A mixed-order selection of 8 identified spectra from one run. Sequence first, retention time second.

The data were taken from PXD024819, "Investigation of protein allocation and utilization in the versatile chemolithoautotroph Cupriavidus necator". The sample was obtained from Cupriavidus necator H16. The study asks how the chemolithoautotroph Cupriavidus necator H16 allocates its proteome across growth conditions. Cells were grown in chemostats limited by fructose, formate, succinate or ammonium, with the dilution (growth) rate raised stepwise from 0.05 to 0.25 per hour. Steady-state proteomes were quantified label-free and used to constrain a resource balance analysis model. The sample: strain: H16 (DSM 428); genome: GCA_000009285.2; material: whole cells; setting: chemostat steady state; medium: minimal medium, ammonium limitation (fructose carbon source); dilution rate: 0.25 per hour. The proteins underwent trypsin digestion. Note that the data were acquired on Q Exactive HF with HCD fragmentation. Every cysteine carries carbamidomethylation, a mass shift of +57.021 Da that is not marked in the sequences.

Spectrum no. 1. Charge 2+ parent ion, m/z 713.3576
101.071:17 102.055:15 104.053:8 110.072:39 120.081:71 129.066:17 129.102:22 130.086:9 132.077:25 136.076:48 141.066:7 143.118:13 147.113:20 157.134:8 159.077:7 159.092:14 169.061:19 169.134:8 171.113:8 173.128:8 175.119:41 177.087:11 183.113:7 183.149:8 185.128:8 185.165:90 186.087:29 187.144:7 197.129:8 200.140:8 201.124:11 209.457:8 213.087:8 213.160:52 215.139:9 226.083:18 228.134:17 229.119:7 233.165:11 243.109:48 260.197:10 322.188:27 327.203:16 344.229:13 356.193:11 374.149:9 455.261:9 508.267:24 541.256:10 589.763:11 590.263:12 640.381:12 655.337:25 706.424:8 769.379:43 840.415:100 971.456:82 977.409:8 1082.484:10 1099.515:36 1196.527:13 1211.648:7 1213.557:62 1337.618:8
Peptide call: VLNQMANFWFR
Estimated probability: 99%
Close rivals: nothing close
Matched peaks:
101.071 17 imm. Q
102.055 15 ?
104.053 8 imm. M
110.072 39 ?
120.081 71 imm. F
129.066 17 ?
129.102 22 ?
130.086 9 ?
132.077 25 ?
136.076 48 ?
141.066 7 ?
143.118 13 ?
147.113 20 ?
157.134 8 ?
159.077 7 ?
159.092 14 imm. W
169.061 19 ?
169.134 8 ?
171.113 8 ?
173.128 8 ?
175.119 41 y1
177.087 11 ?
183.113 7 ?
183.149 8 ?
185.128 8 ?
185.165 90 a2
186.087 29 AN internal
187.144 7 ?
197.129 8 ?
200.140 8 LN-CO internal
201.124 11 ?
209.457 8 ?
213.087 8 ?
213.160 52 b2
215.139 9 ?
226.083 18 ?
228.134 17 LN internal
229.119 7 ?
233.165 11 ?
243.109 48 NQ internal
260.197 10 ?
322.188 27 y2
327.203 16 b3
344.229 13 ?
356.193 11 LNQ internal
374.149 9 NQM internal
455.261 9 b4
508.267 24 y3
541.256 10 ?
589.763 11 ?
590.263 12 ?
640.381 12 ?
655.337 25 y4
706.424 8 ?
769.379 43 y5
840.415 100 y6
971.456 82 y7
977.409 8 ?
1082.484 10 y8-NH3
1099.515 36 y8
1196.527 13 y9-NH3
1211.648 7 ?
1213.557 62 y9
1337.618 8 ?
Retention time: 57.1 min

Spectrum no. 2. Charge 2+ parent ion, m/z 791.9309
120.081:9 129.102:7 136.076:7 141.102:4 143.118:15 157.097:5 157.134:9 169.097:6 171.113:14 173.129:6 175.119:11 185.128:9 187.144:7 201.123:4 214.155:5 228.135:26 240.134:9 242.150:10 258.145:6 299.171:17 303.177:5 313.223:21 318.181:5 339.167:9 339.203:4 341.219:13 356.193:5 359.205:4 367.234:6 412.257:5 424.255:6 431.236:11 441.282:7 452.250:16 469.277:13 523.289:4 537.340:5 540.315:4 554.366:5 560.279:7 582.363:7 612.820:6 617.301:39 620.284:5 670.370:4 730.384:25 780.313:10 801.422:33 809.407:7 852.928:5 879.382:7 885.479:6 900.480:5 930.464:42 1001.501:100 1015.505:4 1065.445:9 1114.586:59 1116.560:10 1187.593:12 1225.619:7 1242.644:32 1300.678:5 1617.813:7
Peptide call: GLGLQIAEALGEQGAR
Estimated probability: 99%
Close rivals: nothing close
Matched peaks:
120.081 9 ?
129.102 7 ?
136.076 7 ?
141.102 4 ?
143.118 15 a2
157.097 5 ?
157.134 9 IA-CO internal
169.097 6 ?
171.113 14 b2
173.129 6 ?
175.119 11 y1
185.128 9 IA internal
187.144 7 ?
201.123 4 ?
214.155 5 LQ-CO internal
228.135 26 b3
240.134 9 ?
242.150 10 LQ internal
258.145 6 ?
299.171 17 GLQ internal
303.177 5 y3
313.223 21 a4
318.181 5 ?
339.167 9 ?
339.203 4 ?
341.219 13 b4
356.193 5 ?
359.205 4 ?
367.234 6 ?
412.257 5 LGLQ internal
424.255 6 ?
431.236 11 y4
441.282 7 a5
452.250 16 b5-NH3
469.277 13 b5
523.289 4 ?
537.340 5 ?
540.315 4 ?
554.366 5 a6
560.279 7 y5
582.363 7 b6
612.820 6 y12-H2O++
617.301 39 y6
620.284 5 ?
670.370 4 ?
730.384 25 y7
780.313 10 ?
801.422 33 y8
809.407 7 ?
852.928 5 ?
879.382 7 ?
885.479 6 ?
900.480 5 ?
930.464 42 y9
1001.501 100 y10
1015.505 4 ?
1065.445 9 ?
1114.586 59 y11
1116.560 10 ?
1187.593 12 ?
1225.619 7 y12-NH3
1242.644 32 y12
1300.678 5 ?
1617.813 7 ?
Retention time: 53.0 min

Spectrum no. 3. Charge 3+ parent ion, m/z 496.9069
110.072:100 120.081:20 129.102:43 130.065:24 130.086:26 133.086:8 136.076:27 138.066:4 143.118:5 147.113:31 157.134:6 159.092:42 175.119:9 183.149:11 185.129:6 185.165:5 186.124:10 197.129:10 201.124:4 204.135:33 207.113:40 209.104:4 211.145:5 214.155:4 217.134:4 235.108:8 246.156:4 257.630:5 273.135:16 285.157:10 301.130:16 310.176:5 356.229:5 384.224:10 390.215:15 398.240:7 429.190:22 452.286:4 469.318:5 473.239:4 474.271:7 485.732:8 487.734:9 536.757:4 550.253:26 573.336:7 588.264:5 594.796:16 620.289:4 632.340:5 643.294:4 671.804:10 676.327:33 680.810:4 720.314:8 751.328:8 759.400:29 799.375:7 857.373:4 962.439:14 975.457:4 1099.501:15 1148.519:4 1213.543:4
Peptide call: HYGRPMDIEWGK
Estimated probability: 99%
Close rivals: nothing close
Matched peaks:
110.072 100 imm. H
120.081 20 ?
129.102 43 y1-H2O
130.065 24 ?
130.086 26 y1-NH3
133.086 8 ?
136.076 27 imm. Y
138.066 4 ?
143.118 5 ?
147.113 31 y1
157.134 6 ?
159.092 42 imm. W
175.119 9 ?
183.149 11 ?
185.129 6 ?
185.165 5 ?
186.124 10 y2-H2O
197.129 10 ?
201.124 4 ?
204.135 33 y2
207.113 40 ?
209.104 4 ?
211.145 5 ?
214.155 4 ?
217.134 4 ?
235.108 8 ?
246.156 4 ?
257.630 5 b4++
273.135 16 a2
285.157 10 ?
301.130 16 b2
310.176 5 ?
356.229 5 ?
384.224 10 ?
390.215 15 y3
398.240 7 ?
429.190 22 b7++
452.286 4 ?
469.318 5 ?
473.239 4 ?
474.271 7 ?
485.732 8 b8++
487.734 9 ?
536.757 4 ?
550.253 26 b9++
573.336 7 ?
588.264 5 ?
594.796 16 y10++
620.289 4 ?
632.340 5 y5
643.294 4 b10++
671.804 10 b11++
676.327 33 y11++
680.810 4 ?
720.314 8 ?
751.328 8 ?
759.400 29 ?
799.375 7 ?
857.373 4 b7
962.439 14 ?
975.457 4 y8
1099.501 15 b9
1148.519 4 ?
1213.543 4 ?
Retention time: 30.1 min

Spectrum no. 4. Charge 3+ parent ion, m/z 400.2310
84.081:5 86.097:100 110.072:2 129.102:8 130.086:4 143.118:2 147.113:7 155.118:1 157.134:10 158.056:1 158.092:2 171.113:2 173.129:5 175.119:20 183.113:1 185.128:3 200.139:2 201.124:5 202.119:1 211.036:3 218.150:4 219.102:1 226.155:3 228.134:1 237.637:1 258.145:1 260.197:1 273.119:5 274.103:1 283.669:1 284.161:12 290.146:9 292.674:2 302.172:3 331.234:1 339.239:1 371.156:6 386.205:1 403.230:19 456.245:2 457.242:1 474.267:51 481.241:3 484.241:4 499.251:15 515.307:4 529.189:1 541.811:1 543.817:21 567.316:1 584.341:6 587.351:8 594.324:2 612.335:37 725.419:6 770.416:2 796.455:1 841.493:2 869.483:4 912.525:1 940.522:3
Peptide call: KPTGDILAIDR
Estimated probability: 99%
Close rivals: nothing close
Matched peaks:
84.081 5 imm. K-NH3
86.097 100 imm. L/I
110.072 2 ?
129.102 8 ?
130.086 4 ?
143.118 2 ?
147.113 7 ?
155.118 1 ?
157.134 10 LA-CO internal
158.056 1 ?
158.092 2 y1-NH3
171.113 2 ?
173.129 5 ?
175.119 20 y1
183.113 1 ?
185.128 3 LA internal
200.139 2 ?
201.124 5 ?
202.119 1 y3++
211.036 3 ?
218.150 4 ?
219.102 1 ?
226.155 3 b2
228.134 1 ?
237.637 1 y4++
258.145 1 ?
260.197 1 ?
273.119 5 y2-NH3
274.103 1 TGD internal
283.669 1 ?
284.161 12 ?
290.146 9 y2
292.674 2 ?
302.172 3 ?
331.234 1 ?
339.239 1 ?
371.156 6 PTGD internal
386.205 1 y3-NH3
403.230 19 y3
456.245 2 ?
457.242 1 y4-NH3
474.267 51 y4
481.241 3 b5-H2O
484.241 4 PTGDI internal
499.251 15 b5
515.307 4 ?
529.189 1 ?
541.811 1 ?
543.817 21 ?
567.316 1 ?
584.341 6 a6
587.351 8 y5
594.324 2 b6-H2O
612.335 37 b6
725.419 6 b7
770.416 2 ?
796.455 1 b8
841.493 2 ?
869.483 4 ?
912.525 1 ?
940.522 3 ?
Retention time: 30.5 min

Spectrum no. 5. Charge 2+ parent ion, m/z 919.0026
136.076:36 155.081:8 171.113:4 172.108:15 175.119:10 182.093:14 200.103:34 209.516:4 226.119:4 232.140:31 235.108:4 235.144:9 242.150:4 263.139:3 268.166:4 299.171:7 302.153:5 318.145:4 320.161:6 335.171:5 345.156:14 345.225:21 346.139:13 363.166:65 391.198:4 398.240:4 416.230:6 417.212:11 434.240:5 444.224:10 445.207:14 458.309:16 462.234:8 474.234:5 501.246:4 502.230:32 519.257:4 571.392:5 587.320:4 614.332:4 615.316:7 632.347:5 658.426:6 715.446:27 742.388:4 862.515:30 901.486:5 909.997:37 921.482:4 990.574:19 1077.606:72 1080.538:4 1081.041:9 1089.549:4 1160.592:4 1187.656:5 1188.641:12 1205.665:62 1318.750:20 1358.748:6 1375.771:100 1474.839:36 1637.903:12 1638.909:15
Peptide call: QAYVGLQSQFGSLLLGR
Estimated probability: 99%
Close rivals: nothing close
Matched peaks:
136.076 36 imm. Y
155.081 8 ?
171.113 4 GL internal
172.108 15 a2
175.119 10 y1
182.093 14 b2-H2O
200.103 34 b2
209.516 4 ?
226.119 4 ?
232.140 31 y2
235.108 4 AY internal
235.144 9 YV-CO internal
242.150 4 LQ internal
263.139 3 YV internal
268.166 4 ?
299.171 7 GLQ internal
302.153 5 ?
318.145 4 ?
320.161 6 YVG internal
335.171 5 a3
345.156 14 b3-H2O
345.225 21 y3
346.139 13 b3-NH3
363.166 65 b3
391.198 4 AYVG internal
398.240 4 VGLQ internal
416.230 6 ?
417.212 11 ?
434.240 5 a4
444.224 10 b4-H2O
445.207 14 b4-NH3
458.309 16 y4
462.234 8 b4
474.234 5 ?
501.246 4 b5-H2O
502.230 32 b5-NH3
519.257 4 b5
571.392 5 y5
587.320 4 ?
614.332 4 b6-H2O
615.316 7 b6-NH3
632.347 5 ?
658.426 6 y6
715.446 27 y7
742.388 4 b7-H2O
862.515 30 y8
901.486 5 ?
909.997 37 precursor-H2O++
921.482 4 ?
990.574 19 y9
1077.606 72 y10
1080.538 4 ?
1081.041 9 ?
1089.549 4 ?
1160.592 4 ?
1187.656 5 y11-H2O
1188.641 12 y11-NH3
1205.665 62 y11
1318.750 20 y12
1358.748 6 y13-NH3
1375.771 100 y13
1474.839 36 y14
1637.903 12 y15
1638.909 15 y15 M+1
Retention time: 59.6 min

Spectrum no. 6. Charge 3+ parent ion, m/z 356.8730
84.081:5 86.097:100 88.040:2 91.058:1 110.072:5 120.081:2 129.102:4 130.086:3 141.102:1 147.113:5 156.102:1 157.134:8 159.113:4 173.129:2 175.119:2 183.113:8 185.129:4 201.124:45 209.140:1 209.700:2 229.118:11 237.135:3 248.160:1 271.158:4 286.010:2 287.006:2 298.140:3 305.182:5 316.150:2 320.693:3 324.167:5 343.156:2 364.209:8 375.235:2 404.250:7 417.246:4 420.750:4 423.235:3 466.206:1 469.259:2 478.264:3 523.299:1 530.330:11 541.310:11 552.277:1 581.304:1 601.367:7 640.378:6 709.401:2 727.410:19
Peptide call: LDLSVHVGTK
Estimated probability: 99%
Close rivals: nothing close
Matched peaks:
84.081 5 imm. K-NH3
86.097 100 imm. L/I
88.040 2 imm. D
91.058 1 ?
110.072 5 imm. H
120.081 2 ?
129.102 4 y1-H2O
130.086 3 y1-NH3
141.102 1 ?
147.113 5 y1
156.102 1 ?
157.134 8 ?
159.113 4 ?
173.129 2 ?
175.119 2 ?
183.113 8 ?
185.129 4 ?
201.124 45 a2
209.140 1 VH-CO internal
209.700 2 ?
229.118 11 b2
237.135 3 VH internal
248.160 1 y2
271.158 4 y5++
286.010 2 ?
287.006 2 ?
298.140 3 DLS-H2O internal
305.182 5 y3
316.150 2 DLS internal
320.693 3 y6++
324.167 5 SVH internal
343.156 2 ?
364.209 8 y7++
375.235 2 ?
404.250 7 y4
417.246 4 ?
420.750 4 y8++
423.235 3 SVHV internal
466.206 1 ?
469.259 2 y9-H2O++
478.264 3 y9++
523.299 1 y5-H2O
530.330 11 ?
541.310 11 y5
552.277 1 ?
581.304 1 ?
601.367 7 ?
640.378 6 y6
709.401 2 y7-H2O
727.410 19 y7
Retention time: 31.9 min

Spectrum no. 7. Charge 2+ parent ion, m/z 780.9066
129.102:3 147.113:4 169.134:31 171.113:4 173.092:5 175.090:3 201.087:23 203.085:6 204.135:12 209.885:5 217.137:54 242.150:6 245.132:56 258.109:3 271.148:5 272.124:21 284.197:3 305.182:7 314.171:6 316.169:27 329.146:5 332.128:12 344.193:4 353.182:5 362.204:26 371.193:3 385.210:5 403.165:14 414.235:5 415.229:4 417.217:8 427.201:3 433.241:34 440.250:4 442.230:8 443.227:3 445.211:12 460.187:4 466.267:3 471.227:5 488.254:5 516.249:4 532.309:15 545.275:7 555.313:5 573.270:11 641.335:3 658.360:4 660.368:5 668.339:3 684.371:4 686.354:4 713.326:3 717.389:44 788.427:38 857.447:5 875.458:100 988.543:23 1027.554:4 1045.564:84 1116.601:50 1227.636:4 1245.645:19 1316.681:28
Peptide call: LMAEAGLSAGQVAGTGK
Estimated probability: 99%
Close rivals: nothing close
Matched peaks:
129.102 3 y1-H2O
147.113 4 y1
169.134 31 ?
171.113 4 GL internal
173.092 5 AE-CO internal
175.090 3 MA-CO internal
201.087 23 AE internal
203.085 6 MA internal
204.135 12 y2
209.885 5 ?
217.137 54 a2
242.150 6 AGL internal
245.132 56 b2
258.109 3 EAG internal
271.148 5 ?
272.124 21 AEA internal
284.197 3 ?
305.182 7 y3
314.171 6 ?
316.169 27 b3
329.146 5 AEAG internal
332.128 12 MAE internal
344.193 4 y4-H2O
353.182 5 ?
362.204 26 y4
371.193 3 EAGL internal
385.210 5 ?
403.165 14 MAEA internal
414.235 5 ?
415.229 4 y5-H2O
417.217 8 a4
427.201 3 b4-H2O
433.241 34 y5
440.250 4 ?
442.230 8 ?
443.227 3 ?
445.211 12 b4
460.187 4 ?
466.267 3 ?
471.227 5 ?
488.254 5 a5
516.249 4 b5
532.309 15 y6
545.275 7 a6
555.313 5 ?
573.270 11 b6
641.335 3 ?
658.360 4 a7
660.368 5 y7
668.339 3 b7-H2O
684.371 4 ?
686.354 4 b7
713.326 3 ?
717.389 44 y8
788.427 38 y9
857.447 5 y10-H2O
875.458 100 y10
988.543 23 y11
1027.554 4 y12-H2O
1045.564 84 y12
1116.601 50 y13
1227.636 4 y14-H2O
1245.645 19 y14
1316.681 28 y15
Retention time: 34.3 min

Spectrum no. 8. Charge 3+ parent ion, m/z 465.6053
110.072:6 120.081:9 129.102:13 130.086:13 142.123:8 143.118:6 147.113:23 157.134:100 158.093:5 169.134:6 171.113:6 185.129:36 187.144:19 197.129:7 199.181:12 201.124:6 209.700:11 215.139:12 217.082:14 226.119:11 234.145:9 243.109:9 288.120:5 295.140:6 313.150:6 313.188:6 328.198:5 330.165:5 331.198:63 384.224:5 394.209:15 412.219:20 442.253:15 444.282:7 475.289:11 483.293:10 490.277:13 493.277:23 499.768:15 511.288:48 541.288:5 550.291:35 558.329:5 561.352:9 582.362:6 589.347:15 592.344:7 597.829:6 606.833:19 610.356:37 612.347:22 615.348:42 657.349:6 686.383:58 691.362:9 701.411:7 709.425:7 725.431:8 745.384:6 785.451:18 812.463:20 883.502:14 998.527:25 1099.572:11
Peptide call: VPAGSVVVAGNLPSK
Estimated probability: 99%
Close rivals: nothing close
Matched peaks:
110.072 6 ?
120.081 9 ?
129.102 13 y1-H2O
130.086 13 y1-NH3
142.123 8 ?
143.118 6 VA-CO internal
147.113 23 y1
157.134 100 ?
158.093 5 ?
169.134 6 a2
171.113 6 VA internal
185.129 36 ?
187.144 19 ?
197.129 7 b2
199.181 12 ?
201.124 6 ?
209.700 11 ?
215.139 12 ?
217.082 14 ?
226.119 11 PAG internal
234.145 9 y2
243.109 9 AGN internal
288.120 5 ?
295.140 6 ?
313.150 6 PAGS internal
313.188 6 y3-H2O
328.198 5 ?
330.165 5 ?
331.198 63 y3
384.224 5 y8-H2O++
394.209 15 b5-H2O
412.219 20 b5
442.253 15 ?
444.282 7 y4
475.289 11 ?
483.293 10 y10-H2O++
490.277 13 ?
493.277 23 b6-H2O
499.768 15 ?
511.288 48 b6
541.288 5 ?
550.291 35 ?
558.329 5 y5
561.352 9 ?
582.362 6 a7
589.347 15 ?
592.344 7 b7-H2O
597.829 6 ?
606.833 19 ?
610.356 37 b7
612.347 22 ?
615.348 42 y6
657.349 6 ?
686.383 58 y7
691.362 9 ?
701.411 7 ?
709.425 7 b8
725.431 8 ?
745.384 6 ?
785.451 18 y8
812.463 20 ?
883.502 14 ?
998.527 25 ?
1099.572 11 ?
Apparently also in the isolation window: RLYGVIDTQLSK [z=3] - y4 475.289, b4 490.277, b5 589.347, y6 691.362
Retention time: 34.8 min